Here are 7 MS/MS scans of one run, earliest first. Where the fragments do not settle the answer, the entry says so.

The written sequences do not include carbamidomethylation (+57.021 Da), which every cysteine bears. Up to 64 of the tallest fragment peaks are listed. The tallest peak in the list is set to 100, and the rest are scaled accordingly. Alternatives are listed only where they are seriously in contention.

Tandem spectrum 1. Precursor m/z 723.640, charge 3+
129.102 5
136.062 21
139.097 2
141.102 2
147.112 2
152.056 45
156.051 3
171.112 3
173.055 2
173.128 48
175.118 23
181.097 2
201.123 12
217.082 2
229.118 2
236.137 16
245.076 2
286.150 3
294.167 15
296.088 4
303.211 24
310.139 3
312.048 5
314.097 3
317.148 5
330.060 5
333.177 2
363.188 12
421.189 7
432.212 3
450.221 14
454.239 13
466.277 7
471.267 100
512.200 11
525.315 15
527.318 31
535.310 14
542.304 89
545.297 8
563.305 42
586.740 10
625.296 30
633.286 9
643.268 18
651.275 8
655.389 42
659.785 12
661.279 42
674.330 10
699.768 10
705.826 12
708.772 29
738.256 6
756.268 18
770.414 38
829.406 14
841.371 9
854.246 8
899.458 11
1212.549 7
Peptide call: RHS[Phospho]SLPT[Phospho]ESDEDIAPAQR [55%]; or RHS[Phospho]SLPTES[Phospho]DEDIAPAQR [30%]; or RHSS[Phospho]LPT[Phospho]ESDEDIAPAQR [10%]
Neutral mass: 2167.898 Da
Annotated peaks (best match): 173.128 is int SL-CO; 175.118 is y1+; 201.123 is int SL; 217.082 is int ES; 229.118 is int DI; 236.137 is y4++; 245.076 is int DE; 286.150 is y2-NH3+; 294.167 is b2+; 363.188 is b3-H3PO4+; 421.189 is b7-H3PO4++; 450.221 is b4-H3PO4+; 454.239 is y4-NH3+; 471.267 is y4+; 542.304 is y5+; 563.305 is b5-H3PO4+; 586.740 is b10-H3PO4++; 633.286 is a5+; 643.268 is b5-H2O+; 655.389 is y6+; 661.279 is b5+; 705.826 is y13-H3PO4++; 708.772 is b12-H3PO4++; 770.414 is y7+; 841.371 is b7-H3PO4+; 899.458 is y8+; 1212.549 is y11-H2O+

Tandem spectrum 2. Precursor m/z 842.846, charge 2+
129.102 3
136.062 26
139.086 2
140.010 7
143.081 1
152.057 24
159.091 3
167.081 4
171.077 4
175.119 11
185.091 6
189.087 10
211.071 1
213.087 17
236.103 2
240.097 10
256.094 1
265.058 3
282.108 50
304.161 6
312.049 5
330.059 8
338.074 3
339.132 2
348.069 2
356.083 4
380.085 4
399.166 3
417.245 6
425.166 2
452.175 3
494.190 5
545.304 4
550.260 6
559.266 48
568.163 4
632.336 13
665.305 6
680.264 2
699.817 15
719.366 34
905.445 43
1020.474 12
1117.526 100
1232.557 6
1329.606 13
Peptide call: STS[Phospho]PDPDWSSQLER [99%]
PTMs: phosphorylation on S3; Chemical formula: C67H102N19O30P; Theoretical neutral mass: 1683.6778 Da; Explained intensity: 71%; Neutral mass: 1683.677 Da; Order taken from the database: S1-T2
Annotated peaks: 159.091 is imm(W); 171.077 is b2-H2O+; 175.119 is y1+; 185.091 is int PD-CO; 189.087 is b2+; 213.087 is int PD; 265.058 is int S[Phospho]P; 304.161 is y2+; 338.074 is b3-H2O+; 356.083 is b3+; 380.085 is int S[Phospho]PD; 399.166 is int PDW; 417.245 is y3+; 425.166 is int PDPD; 545.304 is y4+; 550.260 is y9-H2O++; 559.266 is y9++; 568.163 is b5+; 632.336 is y5+; 665.305 is y11++; 699.817 is y12-H3PO4++; 719.366 is y6+; 905.445 is y7+; 1020.474 is y8+; 1117.526 is y9+; 1232.557 is y10+; 1329.606 is y11+

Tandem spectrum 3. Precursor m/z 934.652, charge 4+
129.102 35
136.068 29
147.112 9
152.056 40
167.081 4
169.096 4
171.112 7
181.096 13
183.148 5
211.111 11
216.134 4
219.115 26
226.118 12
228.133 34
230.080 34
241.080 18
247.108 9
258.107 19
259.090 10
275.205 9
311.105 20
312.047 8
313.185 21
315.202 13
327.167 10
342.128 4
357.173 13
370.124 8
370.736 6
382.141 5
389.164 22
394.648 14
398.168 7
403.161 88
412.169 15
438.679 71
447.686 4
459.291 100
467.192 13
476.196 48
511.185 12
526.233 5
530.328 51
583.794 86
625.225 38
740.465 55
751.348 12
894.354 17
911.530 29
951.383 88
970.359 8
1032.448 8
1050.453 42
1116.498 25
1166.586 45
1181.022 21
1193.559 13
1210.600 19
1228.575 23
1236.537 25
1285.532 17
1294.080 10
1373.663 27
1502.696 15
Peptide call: YM[Oxidation]AENPTAGVVQEEEEDNLEYDS[Phospho]DGNPIAPSKK [99%]
PTMs: oxidation on M2 and phosphorylation on S23; Chemical formula: C154H236N39O65PS; Theoretical neutral mass: 3734.5819 Da; Explained intensity: 53%; Neutral mass: 3734.579 Da; Order taken from the database: Y1-M2, P6-A8, V11-D22, S23-D24, G25-N26, P27-I28, P30-S31
Annotated peaks: 129.102 is y1-H2O+; 147.112 is y1+; 169.096 is int AP; 216.134 is int SK; 228.133 is int VQ; 241.080 is int EE-H2O; 247.108 is b2-CH4SO+; 258.107 is int QE; 259.090 is int EE; 275.205 is y2+; 311.105 is b2+; 313.185 is int PSK; 327.167 is int PTAG; 357.173 is int VQE; 370.736 is y7++; 382.141 is b3+; 459.291 is y4+; 511.185 is b4+; 530.328 is y5+; 625.225 is b5+; 740.465 is y7+; 894.354 is b8+; 911.530 is y9+; 951.383 is b9+; 1032.448 is b10-H2O+; 1050.453 is b10+; 1116.498 is y20-H3PO4++; 1181.022 is y21-H3PO4++; 1193.559 is y11+; 1210.600 is y12-H3PO4+; 1285.532 is y22-NH3++; 1373.663 is y13-H3PO4+; 1502.696 is y14-H3PO4+

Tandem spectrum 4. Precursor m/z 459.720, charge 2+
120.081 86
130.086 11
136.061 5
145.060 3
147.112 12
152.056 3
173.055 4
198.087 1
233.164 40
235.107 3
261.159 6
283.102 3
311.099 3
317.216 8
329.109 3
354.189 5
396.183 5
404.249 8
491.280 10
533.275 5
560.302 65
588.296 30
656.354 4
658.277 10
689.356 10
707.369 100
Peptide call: LFS[Phospho]SSGLK [98%]
PTMs: phosphorylation on S3; Chemical formula: C38H64N9O15P; Theoretical neutral mass: 917.4259 Da; Explained intensity: 83%; Neutral mass: 917.425 Da; Order taken from the database: L1-F2, G6-L7
Annotated peaks: 120.081 is imm(F); 130.086 is y1-NH3+; 145.060 is int SG; 147.112 is y1+; 233.164 is a2+; 261.159 is b2+; 317.216 is y3+; 354.189 is y7-H3PO4++; 404.249 is y4+; 491.280 is y5+; 560.302 is y6-H3PO4+; 658.277 is y6+; 707.369 is y7-H3PO4+

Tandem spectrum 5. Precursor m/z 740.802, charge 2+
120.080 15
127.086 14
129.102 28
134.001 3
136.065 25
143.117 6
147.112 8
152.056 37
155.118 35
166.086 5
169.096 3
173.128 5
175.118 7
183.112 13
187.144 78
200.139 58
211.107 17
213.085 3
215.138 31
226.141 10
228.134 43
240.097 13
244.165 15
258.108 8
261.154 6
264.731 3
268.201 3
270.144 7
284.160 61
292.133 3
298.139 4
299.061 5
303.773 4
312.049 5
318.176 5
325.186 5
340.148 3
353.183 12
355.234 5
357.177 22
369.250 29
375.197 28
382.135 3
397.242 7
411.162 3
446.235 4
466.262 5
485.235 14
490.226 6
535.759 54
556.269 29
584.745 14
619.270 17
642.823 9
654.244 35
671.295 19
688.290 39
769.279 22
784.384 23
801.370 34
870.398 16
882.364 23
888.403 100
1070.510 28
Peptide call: TLS[Phospho]ISLS[Phospho]EDGGGGK [99%]
PTMs: phosphorylation on S3 and phosphorylation on S7; Chemical formula: C54H95N15O29P2; Theoretical neutral mass: 1479.5895 Da; Explained intensity: 39%; Neutral mass: 1479.589 Da; Order taken from the database: T1-L2, I4-S7
Annotated peaks: 129.102 is y1-H2O+; 147.112 is y1+; 187.144 is a2+; 215.138 is b2+; 261.154 is y3+; 284.160 is b3-H3PO4+; 318.176 is y4+; 375.197 is y5+; 382.135 is b3+; 397.242 is b4-H3PO4+; 490.226 is y6+; 584.745 is y12-H3PO4++; 619.270 is y7+; 688.290 is y8-H3PO4+; 801.370 is y9-H3PO4+; 888.403 is y10-H3PO4+

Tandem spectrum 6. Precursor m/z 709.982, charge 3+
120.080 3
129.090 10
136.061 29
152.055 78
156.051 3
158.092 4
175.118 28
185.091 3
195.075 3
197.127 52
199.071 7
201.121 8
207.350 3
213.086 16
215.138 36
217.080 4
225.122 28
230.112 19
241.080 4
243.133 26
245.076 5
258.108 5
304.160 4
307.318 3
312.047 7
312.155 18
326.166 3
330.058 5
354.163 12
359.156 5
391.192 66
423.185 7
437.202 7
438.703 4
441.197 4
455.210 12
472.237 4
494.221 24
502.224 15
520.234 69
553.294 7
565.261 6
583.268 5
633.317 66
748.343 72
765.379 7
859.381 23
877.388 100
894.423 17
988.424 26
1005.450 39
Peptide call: ELETQIS[Phospho]ELQEDLESER [90%]; or ELET[Phospho]QISELQEDLESER [10%]
PTMs: phosphorylation on S7; Chemical formula: C84H139N22O40P; Theoretical neutral mass: 2126.9257 Da; Explained intensity: 70%; Neutral mass: 2126.924 Da; Order taken from the database: E1-L2, E3-L9
Annotated peaks (best match): 158.092 is y1-NH3+; 175.118 is y1+; 199.071 is int ES-H2O; 215.138 is a2+; 217.080 is int ES; 225.122 is b2-H2O+; 230.112 is int TQ; 243.133 is b2+; 245.076 is int ED; 258.108 is int QE; 304.160 is y2+; 354.163 is b3-H2O+; 359.156 is int ETQ; 391.192 is y3+; 455.210 is b4-H2O+; 472.237 is int LETQ; 494.221 is y8-H2O++; 502.224 is y4-H2O+; 520.234 is y4+; 583.268 is b5-H2O+; 633.317 is y5+; 748.343 is y6+; 859.381 is y7-H2O+; 877.388 is y7+; 988.424 is y8-NH3+; 1005.450 is y8+

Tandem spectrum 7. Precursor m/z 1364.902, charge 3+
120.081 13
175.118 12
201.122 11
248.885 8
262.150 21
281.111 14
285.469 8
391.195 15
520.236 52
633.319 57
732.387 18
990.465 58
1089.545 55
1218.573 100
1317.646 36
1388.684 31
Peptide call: EGDELGEGERPEDDTAAIELS[Phospho]S[Phospho]DEAVEVEEVIEESR [45%]; or EGDELGEGERPEDDT[Phospho]AAIELS[Phospho]SDEAVEVEEVIEESR [20%]; or EGDELGEGERPEDDT[Phospho]AAIELSS[Phospho]DEAVEVEEVIEESR [20%]
Neutral mass: 4091.684 Da
Annotated peaks (best match): 175.118 is y1+; 262.150 is y2+; 391.195 is y3+; 520.236 is y4+; 633.319 is y5+; 732.387 is y6+; 990.465 is y8+; 1089.545 is y9+; 1218.573 is y10+; 1317.646 is y11+; 1388.684 is y12+

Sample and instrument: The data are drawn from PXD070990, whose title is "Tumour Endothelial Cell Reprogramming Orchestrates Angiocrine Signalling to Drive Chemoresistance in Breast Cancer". The sample was taken from Mus musculus. The study asks how doxorubicin-induced reprogramming of tumour endothelial cells alters angiocrine signalling and promotes chemoresistance in the MMTV-PyMT mouse breast cancer model. For phosphoproteomics, MMTV-PyMT tumour-derived cancer cells were primed with conditioned media from tumour endothelial cells treated with vehicle or doxorubicin, then treated with vehicle (PBS) or doxorubicin for 45 minutes or 2 days. Recorded for this sample: strain: MMTV-PyMT tumour-derived cancer cells; material: cultured tumour epithelial cells; time: 2 days; extract: phosphopeptides (TiO2 enrichment). The peptides come from proteins digested with trypsin. The peptides were measured on Q Exactive.